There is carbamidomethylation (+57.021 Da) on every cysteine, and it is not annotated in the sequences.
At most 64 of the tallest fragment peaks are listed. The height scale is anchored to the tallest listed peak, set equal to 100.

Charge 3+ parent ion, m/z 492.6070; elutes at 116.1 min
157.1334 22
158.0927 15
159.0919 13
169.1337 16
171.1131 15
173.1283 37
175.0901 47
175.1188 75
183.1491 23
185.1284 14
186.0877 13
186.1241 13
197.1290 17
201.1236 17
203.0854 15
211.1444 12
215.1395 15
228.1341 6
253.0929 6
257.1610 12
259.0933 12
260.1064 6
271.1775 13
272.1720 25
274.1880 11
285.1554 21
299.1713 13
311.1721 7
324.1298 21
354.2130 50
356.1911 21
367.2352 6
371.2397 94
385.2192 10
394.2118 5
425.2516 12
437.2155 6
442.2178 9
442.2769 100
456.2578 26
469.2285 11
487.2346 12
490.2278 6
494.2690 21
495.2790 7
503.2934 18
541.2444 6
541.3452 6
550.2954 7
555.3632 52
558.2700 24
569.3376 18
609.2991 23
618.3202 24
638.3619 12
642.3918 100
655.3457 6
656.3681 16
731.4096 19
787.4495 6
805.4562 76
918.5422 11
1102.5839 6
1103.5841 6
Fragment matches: y6+ 642.3918, y4+ 442.2769, y3+ 371.2397, y7+ 805.4562, y1+ 175.1188, y5+ 555.3632, y3-NH3+ 354.2130, a2+ 175.0901, int. SL-CO 173.1283, b6+ 558.2700, int. AL-CO 157.1334, int. GLNA 356.1911, int. GLN 285.1554, int. SL 201.1236, int. PV 197.1290, int. PV-CO 169.1337, y1-NH3+ 158.0927, b2+ 203.0854, int. GL 171.1131, int. AL 185.1284, int. LNA 299.1713, y3++ 186.1241, int. NA 186.0877, y2-NH3+ 257.1610, b5+ 487.2346, y4-NH3+ 425.2516, y2+ 274.1880, y8+ 918.5422, b3+ 260.1064, b6-NH3+ 541.2444, int. LN 228.1341, y7-H2O+ 787.4495
Rank 1: AMGLNALYSLAPVR
Confidence: secure, 99%
PTMs: none
Bond coverage: 11 of 13
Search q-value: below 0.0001
Protein match: 2-octaprenyl-6-methoxyphenol hydroxylase, putative (SPO1371, Q5LTP2)
Species: Ruegeria pomeroyi
Residues whose order the peaks leave open: A1-M2, L4-N5
Probably co-isolated: LRDAISPIEEIIDEARK/4 at m/z 492.77, with b3+ 385.2192, b4+ 456.2578, y4+ 503.2934, b5+ 569.3376, y5+ 618.3202, b6+ 656.3681, y6+ 731.4096

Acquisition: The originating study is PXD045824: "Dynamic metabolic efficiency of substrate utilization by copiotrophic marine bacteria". The study's record names Alteromonas macleodii and Ruegeria pomeroyi DSS-3. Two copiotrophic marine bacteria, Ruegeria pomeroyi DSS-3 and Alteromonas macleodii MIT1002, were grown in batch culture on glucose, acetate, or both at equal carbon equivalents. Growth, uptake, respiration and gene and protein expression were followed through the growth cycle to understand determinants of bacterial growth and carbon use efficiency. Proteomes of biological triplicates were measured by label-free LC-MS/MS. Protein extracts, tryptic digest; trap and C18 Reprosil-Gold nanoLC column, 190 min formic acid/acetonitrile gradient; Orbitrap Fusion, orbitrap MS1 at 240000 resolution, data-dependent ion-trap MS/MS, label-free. Sample conditions: strain: DSS-3; material: cells; medium: glucose + acetate. The protease used was trypsin. Measured on Orbitrap Fusion.